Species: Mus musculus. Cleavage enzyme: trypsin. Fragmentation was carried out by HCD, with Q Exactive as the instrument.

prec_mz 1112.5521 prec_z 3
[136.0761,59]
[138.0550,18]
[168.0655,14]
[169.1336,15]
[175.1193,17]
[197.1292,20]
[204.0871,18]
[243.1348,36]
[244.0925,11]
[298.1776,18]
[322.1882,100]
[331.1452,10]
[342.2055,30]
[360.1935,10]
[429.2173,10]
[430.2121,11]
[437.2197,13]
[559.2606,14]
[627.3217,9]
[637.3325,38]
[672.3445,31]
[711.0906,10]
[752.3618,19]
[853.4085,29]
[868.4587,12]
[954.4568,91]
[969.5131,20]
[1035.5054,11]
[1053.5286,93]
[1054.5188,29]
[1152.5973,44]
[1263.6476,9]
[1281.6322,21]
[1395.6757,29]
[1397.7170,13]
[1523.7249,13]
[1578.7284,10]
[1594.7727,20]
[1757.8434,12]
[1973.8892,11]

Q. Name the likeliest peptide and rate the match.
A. LEVLGC(+57.02)PVTPVYSYYAQNEVVTTDSLDFR
Assignment confidence: 99%

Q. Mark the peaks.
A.
imm. Y 136.08
internal PV-CO 169.13
y1 175.12
internal PV 197.13
b2 243.13
internal NE 244.09
internal PVT 298.18
y2 322.19
internal LGC(+57.02) 331.15
b3 342.21
internal PVY 360.19
internal VLGC(+57.02) 430.21
y3 437.22
y5 637.33
b6 672.34
y6 752.36
y7 853.41
b8 868.46
y8 954.46
b9 969.51
y9-H2O 1035.51
y9 1053.53
y10 1152.60
y11 1281.63
y12 1395.68
b13-H2O 1397.72
y13 1523.72
y14 1594.77
y15 1757.84

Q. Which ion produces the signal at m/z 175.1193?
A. m/z 175.1193 is y1: the last residue (R), charge 1+.

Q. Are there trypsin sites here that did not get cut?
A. The peptide contains none.

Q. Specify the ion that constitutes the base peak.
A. You are looking at y2 at m/z 322.1882, which corresponds to the last 2 residues (FR), charge 1+.